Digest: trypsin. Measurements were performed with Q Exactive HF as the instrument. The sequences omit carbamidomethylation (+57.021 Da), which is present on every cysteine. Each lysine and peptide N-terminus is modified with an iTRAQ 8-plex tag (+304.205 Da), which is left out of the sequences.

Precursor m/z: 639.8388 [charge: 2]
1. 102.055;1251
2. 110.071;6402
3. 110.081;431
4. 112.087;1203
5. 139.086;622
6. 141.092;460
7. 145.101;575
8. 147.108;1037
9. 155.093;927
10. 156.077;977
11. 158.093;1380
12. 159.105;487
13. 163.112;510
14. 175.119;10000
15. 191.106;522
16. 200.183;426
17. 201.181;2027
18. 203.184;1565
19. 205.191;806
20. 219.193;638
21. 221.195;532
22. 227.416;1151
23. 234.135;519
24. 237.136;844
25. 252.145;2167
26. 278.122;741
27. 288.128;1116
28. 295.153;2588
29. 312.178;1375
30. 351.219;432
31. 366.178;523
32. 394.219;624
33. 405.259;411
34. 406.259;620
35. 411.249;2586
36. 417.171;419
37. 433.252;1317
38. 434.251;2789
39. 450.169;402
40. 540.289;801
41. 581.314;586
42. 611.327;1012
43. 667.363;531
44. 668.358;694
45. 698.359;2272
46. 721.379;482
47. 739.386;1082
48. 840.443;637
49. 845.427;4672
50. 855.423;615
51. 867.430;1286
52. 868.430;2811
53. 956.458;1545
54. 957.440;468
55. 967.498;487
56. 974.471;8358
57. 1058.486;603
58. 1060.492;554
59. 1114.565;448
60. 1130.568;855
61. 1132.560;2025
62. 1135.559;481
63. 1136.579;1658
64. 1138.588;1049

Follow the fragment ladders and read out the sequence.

The precursor appears at m/z 639.8388 with charge 2+; its neutral mass is 1277.663 Da.

We read the y series from the C-terminus, starting from water plus a proton (19.018):
y1 175.119: +156.101 = R
y2 312.178: +137.059 = H
y3 411.249: +99.071 = V
y4 540.289: +129.040 = E
y5 611.327: +71.038 = A
y6 698.359: +87.032 = S
y7 845.427: +147.068 = F
Intact peptide (MH+) less the final y ion: 433.24 = E with the terminal +304.21

b ions in order from the N-terminus, measured from a proton (1.007):
b1 434.251: +433.244 = E with the terminal +304.21
b2 581.314: +147.063 = F
b3 668.358: +87.044 = S
b4 739.386: +71.028 = A
b5 868.430: +129.044 = E
b6 967.498: +99.068 = V
Delta (MH+ - H2O - last b): 293.16 = possibly H + R (order not shown)

For the matched peptide, EFSAEVHR, the calculated mass is 1277.667 Da.

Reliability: 0.99
Peak annotations: 102.055 E immonium; 110.071 H immonium; 112.087 R-NH3 immonium; 158.093 y1-NH3+; 175.119 y1+; 237.136 VH internal; 295.153 y2-NH3+; 312.178 y2+; 366.178 EVH internal; 394.219 y3-NH3+; 406.259 a1+; 411.249 y3+; 434.251 b1+; 540.289 y4+; 581.314 b2+; 611.327 y5+; 668.358 b3+; 698.359 y6+; 721.379 b4-H2O+; 739.386 b4+; 840.443 a5+; 845.427 y7+; 868.430 b5+; 967.498 b6+